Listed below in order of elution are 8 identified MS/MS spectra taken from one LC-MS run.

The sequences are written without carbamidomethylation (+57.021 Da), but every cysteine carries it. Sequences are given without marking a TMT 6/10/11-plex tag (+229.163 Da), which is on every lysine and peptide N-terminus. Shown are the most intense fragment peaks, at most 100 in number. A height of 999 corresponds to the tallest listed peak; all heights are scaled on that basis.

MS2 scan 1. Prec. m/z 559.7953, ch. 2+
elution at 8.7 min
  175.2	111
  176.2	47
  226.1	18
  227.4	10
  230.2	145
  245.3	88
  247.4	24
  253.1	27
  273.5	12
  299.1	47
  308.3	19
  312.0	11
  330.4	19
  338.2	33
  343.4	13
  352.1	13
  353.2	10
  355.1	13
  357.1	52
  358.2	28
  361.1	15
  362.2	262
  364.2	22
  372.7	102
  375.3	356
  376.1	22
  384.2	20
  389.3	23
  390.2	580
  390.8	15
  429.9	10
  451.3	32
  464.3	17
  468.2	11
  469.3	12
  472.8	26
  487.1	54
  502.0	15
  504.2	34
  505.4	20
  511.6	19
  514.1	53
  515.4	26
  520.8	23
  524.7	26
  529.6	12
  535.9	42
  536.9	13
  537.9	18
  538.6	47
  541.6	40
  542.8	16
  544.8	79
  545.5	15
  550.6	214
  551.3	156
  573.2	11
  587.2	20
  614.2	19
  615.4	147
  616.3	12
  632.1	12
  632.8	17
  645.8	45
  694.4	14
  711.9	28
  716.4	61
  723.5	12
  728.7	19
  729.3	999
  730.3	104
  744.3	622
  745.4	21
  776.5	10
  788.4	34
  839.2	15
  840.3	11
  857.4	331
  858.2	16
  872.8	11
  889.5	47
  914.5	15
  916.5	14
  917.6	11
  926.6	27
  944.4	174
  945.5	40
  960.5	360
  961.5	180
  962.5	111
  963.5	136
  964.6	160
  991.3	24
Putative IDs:
1) CPQELSR | 99%
Modifications: only the fixed ones; Chemical formula: C43[13C]4H80N13[15N]O15S; Precursor mass error: +0.7 ppm; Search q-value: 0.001; Measured neutral mass: 1117.576 Da; Order not fixed by the main ion series: P2-Q3
Interpreted peaks: 175.2 -> y1; 362.2 -> a1; 375.3 -> y3; 376.1 -> y3 13C; 390.2 -> b1; 504.2 -> y4; 550.6 -> precursor-H2O^2+; 587.2 -> a3; 615.4 -> b3; 616.3 -> b3 13C; 729.3 -> y6; 730.3 -> y6 13C; 744.3 -> b4; 745.4 -> b4 13C; 857.4 -> b5; 858.2 -> b5 13C; 944.4 -> b6; 945.5 -> b6 13C

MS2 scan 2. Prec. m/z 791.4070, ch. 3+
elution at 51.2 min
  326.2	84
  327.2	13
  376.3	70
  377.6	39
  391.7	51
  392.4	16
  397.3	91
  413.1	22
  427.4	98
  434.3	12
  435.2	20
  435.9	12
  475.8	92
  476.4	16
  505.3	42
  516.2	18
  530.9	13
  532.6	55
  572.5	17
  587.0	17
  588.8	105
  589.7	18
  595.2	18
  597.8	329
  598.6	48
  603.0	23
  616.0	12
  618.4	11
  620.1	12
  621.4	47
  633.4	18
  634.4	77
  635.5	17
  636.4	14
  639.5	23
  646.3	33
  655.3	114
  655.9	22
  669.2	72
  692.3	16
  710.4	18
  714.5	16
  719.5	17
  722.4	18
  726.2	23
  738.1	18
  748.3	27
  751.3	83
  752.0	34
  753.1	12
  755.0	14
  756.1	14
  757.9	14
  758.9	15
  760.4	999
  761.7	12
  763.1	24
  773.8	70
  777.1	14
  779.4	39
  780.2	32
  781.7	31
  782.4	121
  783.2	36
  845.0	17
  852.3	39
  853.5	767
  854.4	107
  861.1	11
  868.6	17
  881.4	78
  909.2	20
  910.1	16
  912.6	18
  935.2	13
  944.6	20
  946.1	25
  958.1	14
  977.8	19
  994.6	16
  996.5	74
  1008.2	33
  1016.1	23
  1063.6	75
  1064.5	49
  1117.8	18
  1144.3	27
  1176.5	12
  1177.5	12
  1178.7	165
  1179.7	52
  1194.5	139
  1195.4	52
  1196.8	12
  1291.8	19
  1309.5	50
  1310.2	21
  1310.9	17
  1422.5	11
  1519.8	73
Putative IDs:
1) SSPPAIAPLDPTDSCEEK | 99%
Modifications: only the fixed ones; Chemical formula: C96[13C]8H168N22[15N]2O36S; Precursor mass error: +0.4 ppm; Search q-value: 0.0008; Protein: Eukaryotic translation initiation factor 2D (Eif2d, Q61211); Protein's organism: Mus musculus; Measured neutral mass: 2371.199 Da; Order not fixed by the main ion series: S1-A5, P11-T12, S14-C15, E17-K18
Interpreted peaks: 427.4 -> b7^2+; 475.8 -> b8^2+; 505.3 -> y2; 532.6 -> b9^2+; 597.8 -> y8^2+; 634.4 -> y3; 635.5 -> y3 13C; 646.3 -> y9-H2O^2+; 655.3 -> y9^2+; 669.2 -> b5; 751.3 -> y11-H2O^2+; 760.4 -> y11^2+; 782.4 -> b6; 852.3 -> y13^2+; 853.5 -> b7; 854.4 -> b7 13C; 881.4 -> y5; 996.5 -> y6; 1063.6 -> b9; 1064.5 -> b9 13C; 1178.7 -> b10; 1179.7 -> b10 13C; 1194.5 -> y8; 1195.4 -> y8 13C; 1309.5 -> y9; 1519.8 -> y11

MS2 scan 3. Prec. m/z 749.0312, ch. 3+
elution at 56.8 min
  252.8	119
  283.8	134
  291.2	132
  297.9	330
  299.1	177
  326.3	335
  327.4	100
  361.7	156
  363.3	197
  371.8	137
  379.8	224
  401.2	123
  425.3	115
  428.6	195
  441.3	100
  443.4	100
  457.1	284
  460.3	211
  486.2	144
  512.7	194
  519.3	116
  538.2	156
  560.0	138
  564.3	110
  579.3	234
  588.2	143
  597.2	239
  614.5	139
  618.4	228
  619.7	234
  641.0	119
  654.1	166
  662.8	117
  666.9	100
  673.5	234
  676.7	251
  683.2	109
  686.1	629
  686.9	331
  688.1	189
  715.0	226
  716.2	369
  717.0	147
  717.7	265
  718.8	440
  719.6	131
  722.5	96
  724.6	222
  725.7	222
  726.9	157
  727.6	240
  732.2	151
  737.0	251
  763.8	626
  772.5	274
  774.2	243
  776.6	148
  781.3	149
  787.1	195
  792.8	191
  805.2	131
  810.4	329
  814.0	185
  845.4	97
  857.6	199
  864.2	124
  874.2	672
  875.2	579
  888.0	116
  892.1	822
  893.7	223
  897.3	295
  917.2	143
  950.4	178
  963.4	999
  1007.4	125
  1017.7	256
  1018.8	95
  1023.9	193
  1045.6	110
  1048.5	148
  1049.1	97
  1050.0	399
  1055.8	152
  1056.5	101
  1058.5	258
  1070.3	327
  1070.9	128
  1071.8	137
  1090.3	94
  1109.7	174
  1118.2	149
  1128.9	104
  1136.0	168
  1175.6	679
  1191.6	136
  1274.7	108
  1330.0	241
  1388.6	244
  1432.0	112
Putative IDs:
1) DGAWTNPVGTCLFHNNGR | 99%
Modifications: only the fixed ones; Chemical formula: C94[13C]4H146N29[15N]O29S; Precursor mass error: +0.9 ppm; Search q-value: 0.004; Measured neutral mass: 2244.072 Da; Order not fixed by the main ion series: D1-N6, P7-V8, T10-C11, L12-F13, G17-R18
Interpreted peaks: 460.3 -> y4; 560.0 -> y9^2+; 564.3 -> b9^2+; 579.3 -> y5-H2O or y10-H2O^2+; 588.2 -> y10^2+; 597.2 -> y5; 686.1 -> y12^2+; 857.6 -> y7; 874.2 -> b6; 893.7 -> b14^2+; 950.4 -> b15^2+; 1007.4 -> b16^2+; 1070.3 -> b8; 1175.6 -> y10; 1388.6 -> b11

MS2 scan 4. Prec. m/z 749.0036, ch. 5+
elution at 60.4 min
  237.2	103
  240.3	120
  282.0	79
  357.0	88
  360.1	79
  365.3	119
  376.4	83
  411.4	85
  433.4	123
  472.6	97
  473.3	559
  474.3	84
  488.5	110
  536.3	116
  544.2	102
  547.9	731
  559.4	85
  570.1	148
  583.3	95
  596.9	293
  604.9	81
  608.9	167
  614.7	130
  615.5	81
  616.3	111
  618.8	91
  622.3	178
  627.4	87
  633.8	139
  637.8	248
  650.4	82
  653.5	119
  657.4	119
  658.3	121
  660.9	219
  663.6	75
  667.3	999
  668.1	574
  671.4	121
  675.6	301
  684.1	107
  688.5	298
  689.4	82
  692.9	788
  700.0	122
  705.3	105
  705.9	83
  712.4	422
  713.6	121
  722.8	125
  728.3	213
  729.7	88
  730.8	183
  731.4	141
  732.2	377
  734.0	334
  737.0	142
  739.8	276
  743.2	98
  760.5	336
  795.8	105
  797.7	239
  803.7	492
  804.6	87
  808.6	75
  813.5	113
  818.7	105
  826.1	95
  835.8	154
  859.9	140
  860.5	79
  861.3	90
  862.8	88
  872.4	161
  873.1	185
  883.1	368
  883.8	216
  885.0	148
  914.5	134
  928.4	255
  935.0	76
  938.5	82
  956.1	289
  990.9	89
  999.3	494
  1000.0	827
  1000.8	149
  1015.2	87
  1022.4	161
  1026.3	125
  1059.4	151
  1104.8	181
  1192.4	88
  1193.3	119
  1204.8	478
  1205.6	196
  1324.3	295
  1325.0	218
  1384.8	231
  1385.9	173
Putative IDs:
1) LPEDDEPPARPPAPAGASPLAEPAAPPSTPAAPK | 99%
Modifications: only the fixed ones; Chemical formula: C162[13C]8H268N40[15N]2O52; Precursor mass error: -0.3 ppm; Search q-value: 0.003; Protein: Reticulon-4 (Rtn4, Q99P72); Protein's organism: Mus musculus; Measured neutral mass: 3739.982 Da; Order not fixed by the main ion series: L1-E6, P7-R10, P11-A17, P19-L20, P23-A25, P26-S28, P30-A31
Interpreted peaks: 376.4 -> y1; 473.3 -> y2; 474.3 -> y2 13C; 544.2 -> y3; 547.9 -> y9^2+; 667.3 -> y12^2+; 675.6 -> b10^2+; 712.4 -> y5; 732.2 -> y13^2+; 813.5 -> y6; 928.4 -> b6; 956.1 -> b17^2+; 1000.0 -> b18^2+; 1104.8 -> b20^2+; 1204.8 -> b22^2+; 1324.3 -> b25^2+

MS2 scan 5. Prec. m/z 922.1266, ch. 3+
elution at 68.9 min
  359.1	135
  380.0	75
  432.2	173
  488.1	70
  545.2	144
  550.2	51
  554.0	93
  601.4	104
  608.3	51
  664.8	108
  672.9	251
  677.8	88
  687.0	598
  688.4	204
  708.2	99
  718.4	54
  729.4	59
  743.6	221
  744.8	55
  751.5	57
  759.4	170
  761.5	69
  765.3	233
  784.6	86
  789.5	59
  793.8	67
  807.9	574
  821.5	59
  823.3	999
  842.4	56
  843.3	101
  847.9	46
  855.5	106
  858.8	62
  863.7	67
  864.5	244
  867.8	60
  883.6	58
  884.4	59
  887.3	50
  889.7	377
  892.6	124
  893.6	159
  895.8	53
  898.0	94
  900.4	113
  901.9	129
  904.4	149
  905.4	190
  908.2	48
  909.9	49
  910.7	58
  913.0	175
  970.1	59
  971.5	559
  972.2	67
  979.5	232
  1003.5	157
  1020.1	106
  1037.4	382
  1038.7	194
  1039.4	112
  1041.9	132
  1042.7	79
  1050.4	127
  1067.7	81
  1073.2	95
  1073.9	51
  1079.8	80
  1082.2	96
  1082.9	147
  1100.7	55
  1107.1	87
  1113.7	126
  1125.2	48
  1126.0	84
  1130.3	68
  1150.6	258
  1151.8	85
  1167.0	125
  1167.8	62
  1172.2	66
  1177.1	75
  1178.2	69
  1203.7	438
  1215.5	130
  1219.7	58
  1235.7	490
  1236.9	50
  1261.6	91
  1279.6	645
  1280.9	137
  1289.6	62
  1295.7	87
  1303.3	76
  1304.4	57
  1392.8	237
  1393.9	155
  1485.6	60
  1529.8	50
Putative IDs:
1) SDIYDVGAGQHLELDYASLEPSR | 99%
Modifications: only the fixed ones; Chemical formula: C118[13C]4H187N30[15N]O42; Precursor mass error: +0.9 ppm; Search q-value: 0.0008; Protein: Intermembrane lipid transfer protein VPS13C (Vps13c, Q8BX70); Protein's organism: Mus musculus; Measured neutral mass: 2763.358 Da; Order not fixed by the main ion series: S1-D2, V6-G7, G9-Q10, D15-Y16, L19-E20, P21-S22
Interpreted peaks: 359.1 -> y3; 432.2 -> b2; 545.2 -> b3; 601.4 -> y5; 677.8 -> b11-H2O^2+; 687.0 -> b11^2+; 688.4 -> y6; 708.2 -> b4; 743.6 -> b12^2+; 759.4 -> y7; 765.3 -> y13^2+; 807.9 -> b13^2+; 823.3 -> b5; 855.5 -> b14-H2O^2+; 864.5 -> b14^2+; 893.6 -> y16^2+; 904.4 -> b6-H2O or y8-H2O; 913.0 -> b15-H2O^2+ or y17-H2O^2+; 971.5 -> y18^2+; 979.5 -> b7; 1003.5 -> b16^2+; 1037.4 -> y9; 1039.4 -> b17^2+; 1050.4 -> b8; 1082.9 -> b18^2+; 1150.6 -> y10; 1151.8 -> y10 13C; 1167.0 -> y21^2+; 1203.7 -> b20^2+; 1235.7 -> b10; 1236.9 -> b10 13C; 1279.6 -> y11; 1295.7 -> b22^2+; 1392.8 -> y12; 1393.9 -> y12 13C; 1485.6 -> b12; 1529.8 -> y13

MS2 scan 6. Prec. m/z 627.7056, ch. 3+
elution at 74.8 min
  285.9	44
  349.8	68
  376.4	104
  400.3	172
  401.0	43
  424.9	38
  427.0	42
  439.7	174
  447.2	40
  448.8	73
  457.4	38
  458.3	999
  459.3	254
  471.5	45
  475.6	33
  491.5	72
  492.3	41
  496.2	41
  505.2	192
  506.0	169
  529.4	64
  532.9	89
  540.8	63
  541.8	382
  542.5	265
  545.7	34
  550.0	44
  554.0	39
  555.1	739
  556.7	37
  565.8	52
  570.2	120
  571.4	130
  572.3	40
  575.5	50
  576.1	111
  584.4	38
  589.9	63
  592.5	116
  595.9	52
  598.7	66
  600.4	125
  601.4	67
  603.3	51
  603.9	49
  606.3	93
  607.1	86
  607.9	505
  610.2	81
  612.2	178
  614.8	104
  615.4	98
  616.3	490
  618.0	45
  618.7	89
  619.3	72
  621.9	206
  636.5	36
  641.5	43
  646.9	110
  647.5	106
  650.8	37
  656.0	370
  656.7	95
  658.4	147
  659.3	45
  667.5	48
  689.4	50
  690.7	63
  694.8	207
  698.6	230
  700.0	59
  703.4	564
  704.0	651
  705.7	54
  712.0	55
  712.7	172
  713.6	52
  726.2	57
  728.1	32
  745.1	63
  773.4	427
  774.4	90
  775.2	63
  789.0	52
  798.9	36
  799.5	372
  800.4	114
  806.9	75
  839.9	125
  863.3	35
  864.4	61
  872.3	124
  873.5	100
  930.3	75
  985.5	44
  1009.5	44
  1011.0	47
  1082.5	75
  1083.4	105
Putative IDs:
1) QVIQTPLVDSLPVSR | 99%
Modifications: only the fixed ones; Chemical formula: C81[13C]4H146N21[15N]O25; Precursor mass error: +0.8 ppm; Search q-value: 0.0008; Protein: Myotubularin-related protein 5 (Sbf1, Q6ZPE2); Protein's organism: Mus musculus; Measured neutral mass: 1880.095 Da; Order not fixed by the main ion series: Q1-V2, P12-R15
Interpreted peaks: 457.4 -> b2; 458.3 -> y4; 459.3 -> y4 13C; 505.2 -> b7^2+; 532.9 -> y10-H2O^2+; 541.8 -> y10^2+; 542.5 -> a3; 555.1 -> b8^2+; 571.4 -> y5; 572.3 -> y5 13C; 592.5 -> y11^2+; 621.9 -> precursor-H2O^3+; 646.9 -> b10-H2O^2+; 656.0 -> b10^2+; 656.7 -> y12^2+; 658.4 -> y6; 659.3 -> y6 13C; 703.4 -> b11-H2O^2+; 712.7 -> b11^2+ or y13^2+; 773.4 -> y7; 774.4 -> y7 13C; 799.5 -> b5; 800.4 -> b5 13C; 985.5 -> y9

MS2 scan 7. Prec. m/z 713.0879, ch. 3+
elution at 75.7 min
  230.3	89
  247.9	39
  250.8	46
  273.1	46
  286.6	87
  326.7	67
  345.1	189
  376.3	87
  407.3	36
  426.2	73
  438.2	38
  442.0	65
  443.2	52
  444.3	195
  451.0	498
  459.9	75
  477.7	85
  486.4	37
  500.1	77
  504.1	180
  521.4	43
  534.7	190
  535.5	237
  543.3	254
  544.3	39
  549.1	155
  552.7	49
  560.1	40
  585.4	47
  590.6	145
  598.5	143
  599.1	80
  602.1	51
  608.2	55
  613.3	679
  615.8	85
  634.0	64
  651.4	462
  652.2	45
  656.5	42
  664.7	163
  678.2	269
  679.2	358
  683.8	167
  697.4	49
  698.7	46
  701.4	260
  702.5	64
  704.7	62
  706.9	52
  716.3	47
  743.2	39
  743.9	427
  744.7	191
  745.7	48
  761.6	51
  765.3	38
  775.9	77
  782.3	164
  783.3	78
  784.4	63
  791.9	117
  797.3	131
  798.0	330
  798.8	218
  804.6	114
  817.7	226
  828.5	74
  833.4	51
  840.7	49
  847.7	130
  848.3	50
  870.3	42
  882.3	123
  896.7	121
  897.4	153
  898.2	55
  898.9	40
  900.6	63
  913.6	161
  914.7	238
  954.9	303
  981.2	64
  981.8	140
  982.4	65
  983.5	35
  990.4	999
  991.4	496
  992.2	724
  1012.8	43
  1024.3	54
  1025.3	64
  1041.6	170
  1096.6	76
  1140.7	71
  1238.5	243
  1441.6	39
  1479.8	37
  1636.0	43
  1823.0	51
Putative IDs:
1) DVVKPVQMMFQK | 99%
Modifications: only the fixed ones; Chemical formula: C89[13C]12H168N19[15N]3O23S2; Precursor mass error: +0.5 ppm; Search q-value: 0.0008; Protein: NK13 (Serpinb6b, O08804); Protein's organism: Mus musculus; Measured neutral mass: 2136.242 Da; Order not fixed by the main ion series: none
Interpreted peaks: 345.1 -> b1; 376.3 -> y1; 426.2 -> b2-H2O; 444.3 -> b2; 451.0 -> b4^2+; 486.4 -> y2-H2O; 521.4 -> y6^2+; 543.3 -> b3; 544.3 -> b3 13C; 549.1 -> b6^2+; 598.5 -> y11^3+; 613.3 -> b7^2+; 651.4 -> y3; 678.2 -> b8^2+; 743.9 -> b9^2+; 782.3 -> y4; 783.3 -> y4 13C; 798.0 -> y9^2+; 817.7 -> b10^2+; 847.7 -> y10^2+; 897.4 -> y11^2+; 900.6 -> b4; 913.6 -> y5; 1041.6 -> y6; 1096.6 -> b6; 1140.7 -> y7

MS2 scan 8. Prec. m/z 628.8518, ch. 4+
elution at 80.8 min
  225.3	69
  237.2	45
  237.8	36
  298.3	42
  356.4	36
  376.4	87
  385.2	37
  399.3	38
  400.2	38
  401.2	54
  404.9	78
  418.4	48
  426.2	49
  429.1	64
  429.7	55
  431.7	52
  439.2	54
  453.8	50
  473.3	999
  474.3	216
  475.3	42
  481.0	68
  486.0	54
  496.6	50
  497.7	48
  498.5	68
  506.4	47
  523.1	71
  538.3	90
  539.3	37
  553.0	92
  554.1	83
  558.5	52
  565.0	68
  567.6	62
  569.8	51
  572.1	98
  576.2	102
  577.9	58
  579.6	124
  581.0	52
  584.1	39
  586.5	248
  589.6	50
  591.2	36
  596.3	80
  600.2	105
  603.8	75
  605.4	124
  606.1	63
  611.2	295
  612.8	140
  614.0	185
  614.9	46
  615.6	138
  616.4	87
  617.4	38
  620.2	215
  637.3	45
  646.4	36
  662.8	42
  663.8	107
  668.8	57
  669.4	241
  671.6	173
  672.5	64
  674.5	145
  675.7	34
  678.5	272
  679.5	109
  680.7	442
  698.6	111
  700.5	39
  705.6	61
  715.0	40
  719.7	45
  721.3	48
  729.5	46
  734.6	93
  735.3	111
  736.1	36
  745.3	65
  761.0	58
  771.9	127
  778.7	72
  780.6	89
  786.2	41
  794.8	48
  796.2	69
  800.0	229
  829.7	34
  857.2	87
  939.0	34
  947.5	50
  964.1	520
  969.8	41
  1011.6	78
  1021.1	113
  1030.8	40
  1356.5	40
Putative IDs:
1) EPVCAALNSAILESQNLPK | 99%
Modifications: only the fixed ones; Chemical formula: C104[13C]8H188N26[15N]2O34S; Precursor mass error: +0.3 ppm; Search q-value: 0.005; Measured neutral mass: 2511.378 Da; Order not fixed by the main ion series: E1-L7, A10-I11, E13-Q15
Interpreted peaks: 376.4 -> y1; 473.3 -> y2; 474.3 -> y2 13C; 579.6 -> y8^2+; 586.5 -> y3 or b9^2+; 612.8 -> b10-H2O^2+; 669.4 -> b11-H2O^2+; 671.6 -> y10^2+; 678.5 -> b11^2+; 700.5 -> y4; 715.0 -> y11^2+; 735.3 -> b12^2+; 771.9 -> y12^2+; 964.1 -> b16^2+

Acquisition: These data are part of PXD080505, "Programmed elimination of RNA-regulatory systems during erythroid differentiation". Species in the dataset: Homo sapiens and Mus musculus. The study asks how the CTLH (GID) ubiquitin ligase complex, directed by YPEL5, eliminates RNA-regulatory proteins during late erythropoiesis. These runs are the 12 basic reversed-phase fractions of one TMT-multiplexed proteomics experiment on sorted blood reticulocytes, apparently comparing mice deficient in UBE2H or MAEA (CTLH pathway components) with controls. Recorded for this sample: material: sorted blood reticulocytes; method: TMT multiplexed, SPS-MS3 with FAIMS; fraction: BPRP fraction 09. The peptides come from proteins digested with trypsin. Fragmented using CID. Fragment tolerance: 0.5 m/z.